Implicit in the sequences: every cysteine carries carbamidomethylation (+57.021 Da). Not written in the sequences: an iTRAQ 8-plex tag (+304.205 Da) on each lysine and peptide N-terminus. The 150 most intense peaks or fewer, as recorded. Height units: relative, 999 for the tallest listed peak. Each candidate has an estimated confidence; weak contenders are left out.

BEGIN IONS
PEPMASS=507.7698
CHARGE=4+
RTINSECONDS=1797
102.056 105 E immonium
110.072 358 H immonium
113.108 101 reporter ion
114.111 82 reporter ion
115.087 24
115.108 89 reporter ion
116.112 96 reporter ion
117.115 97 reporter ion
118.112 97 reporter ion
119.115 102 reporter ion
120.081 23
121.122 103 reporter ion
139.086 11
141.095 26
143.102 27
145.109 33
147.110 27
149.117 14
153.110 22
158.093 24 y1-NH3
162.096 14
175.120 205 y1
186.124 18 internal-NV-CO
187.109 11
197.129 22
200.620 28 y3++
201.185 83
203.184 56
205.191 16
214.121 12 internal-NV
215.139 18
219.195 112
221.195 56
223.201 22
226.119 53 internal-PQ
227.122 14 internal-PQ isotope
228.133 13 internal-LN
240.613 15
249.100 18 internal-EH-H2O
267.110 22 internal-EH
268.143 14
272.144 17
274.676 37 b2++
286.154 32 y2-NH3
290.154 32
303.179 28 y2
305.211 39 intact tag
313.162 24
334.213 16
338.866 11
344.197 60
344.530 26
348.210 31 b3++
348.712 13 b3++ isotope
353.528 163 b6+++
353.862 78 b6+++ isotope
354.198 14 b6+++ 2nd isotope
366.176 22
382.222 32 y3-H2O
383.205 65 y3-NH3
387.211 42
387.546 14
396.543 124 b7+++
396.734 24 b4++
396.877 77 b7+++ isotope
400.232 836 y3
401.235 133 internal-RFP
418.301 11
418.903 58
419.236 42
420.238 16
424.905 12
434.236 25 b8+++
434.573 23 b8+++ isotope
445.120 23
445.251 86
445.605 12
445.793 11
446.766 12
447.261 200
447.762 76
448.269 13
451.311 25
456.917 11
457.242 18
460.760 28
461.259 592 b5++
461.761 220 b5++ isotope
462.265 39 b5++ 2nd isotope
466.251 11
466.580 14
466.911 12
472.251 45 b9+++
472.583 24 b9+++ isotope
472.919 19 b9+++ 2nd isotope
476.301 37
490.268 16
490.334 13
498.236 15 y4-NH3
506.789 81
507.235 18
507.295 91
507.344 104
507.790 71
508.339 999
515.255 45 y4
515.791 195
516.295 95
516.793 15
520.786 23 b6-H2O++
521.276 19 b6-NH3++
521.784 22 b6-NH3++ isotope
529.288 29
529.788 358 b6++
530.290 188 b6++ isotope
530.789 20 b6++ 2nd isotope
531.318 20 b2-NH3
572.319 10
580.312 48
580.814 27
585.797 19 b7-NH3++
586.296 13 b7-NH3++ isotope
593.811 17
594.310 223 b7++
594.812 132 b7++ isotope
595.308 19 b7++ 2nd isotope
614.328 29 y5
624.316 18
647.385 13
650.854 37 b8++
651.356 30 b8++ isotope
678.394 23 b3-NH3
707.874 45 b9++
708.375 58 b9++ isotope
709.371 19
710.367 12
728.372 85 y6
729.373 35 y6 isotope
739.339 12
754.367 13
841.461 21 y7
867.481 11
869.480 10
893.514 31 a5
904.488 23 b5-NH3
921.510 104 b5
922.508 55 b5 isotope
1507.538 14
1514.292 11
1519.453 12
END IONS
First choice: SRFPEHELNVDPQR - confident
Formula: C81[13C]7H138N27[15N]O27
Share of listed intensity explained: 63%
Protein: Hypoxia up-regulated protein 1 (Hyou1, Q63617)
Order not fixed by the main ion series: S1-R2

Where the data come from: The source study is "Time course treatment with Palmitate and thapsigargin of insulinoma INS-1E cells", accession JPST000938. The sample was taken from Rattus rattus. Experimental condition: material: INS-1E insulinoma cells; strain: INS-1E. Protease: trypsin. Acquisition details: instrument LTQ Orbitrap Velos, fragmentation HCD.